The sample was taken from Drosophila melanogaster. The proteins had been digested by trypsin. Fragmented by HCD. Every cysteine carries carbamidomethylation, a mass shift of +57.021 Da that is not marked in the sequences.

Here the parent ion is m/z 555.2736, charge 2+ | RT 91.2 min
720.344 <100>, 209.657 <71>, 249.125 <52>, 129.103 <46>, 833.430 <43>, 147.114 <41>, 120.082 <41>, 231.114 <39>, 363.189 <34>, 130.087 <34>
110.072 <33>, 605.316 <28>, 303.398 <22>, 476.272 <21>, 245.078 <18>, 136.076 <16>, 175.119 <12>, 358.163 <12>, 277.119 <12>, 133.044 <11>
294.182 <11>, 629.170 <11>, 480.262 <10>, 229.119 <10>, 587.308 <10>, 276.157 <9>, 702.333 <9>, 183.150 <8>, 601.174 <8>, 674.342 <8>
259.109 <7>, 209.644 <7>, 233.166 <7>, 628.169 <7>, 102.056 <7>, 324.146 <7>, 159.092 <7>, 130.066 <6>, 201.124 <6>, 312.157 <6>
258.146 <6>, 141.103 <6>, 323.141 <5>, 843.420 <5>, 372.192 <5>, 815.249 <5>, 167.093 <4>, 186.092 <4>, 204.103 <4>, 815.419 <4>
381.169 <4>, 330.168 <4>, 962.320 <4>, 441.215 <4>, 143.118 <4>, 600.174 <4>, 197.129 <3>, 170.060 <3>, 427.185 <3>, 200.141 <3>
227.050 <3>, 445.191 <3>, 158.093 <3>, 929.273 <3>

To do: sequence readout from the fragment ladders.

The 2+ precursor ion, m/z 555.2736, has neutral mass 1108.533 Da.

Starting from water plus a proton (19.018), the y series reads from the C-terminus:
y1 147.114: +128.096 = K
y2 276.157: +129.043 = E
y3 363.189: +87.032 = S
y4 476.272: +113.083 = L/I
y5 605.316: +129.044 = E
y6 720.344: +115.028 = D
y7 833.430: +113.086 = L/I
Going from the last y ion to the whole peptide (MH+): 276.11 = maybe E + F; order not shown

Putting the steps together: [gap 276.11]LDELSEK. This is not a full sequence. Leu and Ile weigh the same, so both are written L.

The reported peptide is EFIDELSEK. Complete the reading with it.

The gap of 276.11 is EF, calculated 276.111.
The whole peptide comes to 1108.529 Da, against 1108.533 measured.

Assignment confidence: 99%
Labelled peaks: a1 (102.056), immonium F (120.082), y1-18 (129.103), y1-17 (130.087), y1 (147.114), internal LS (201.124), internal ID (229.119), internal DE (245.078), a2 (249.125), y2-18 (258.146), b2-18 (259.109), y2 (276.157), b2 (277.119), internal ELS-18 (312.157), internal ELS (330.168), internal IDE (358.163), y3 (363.189), b3-18 (372.192), internal DELS (445.191), y4 (476.272), y5-18 (587.308), y5 (605.316), y6-18 (702.333), y6 (720.344), y7-18 (815.419), y7 (833.430)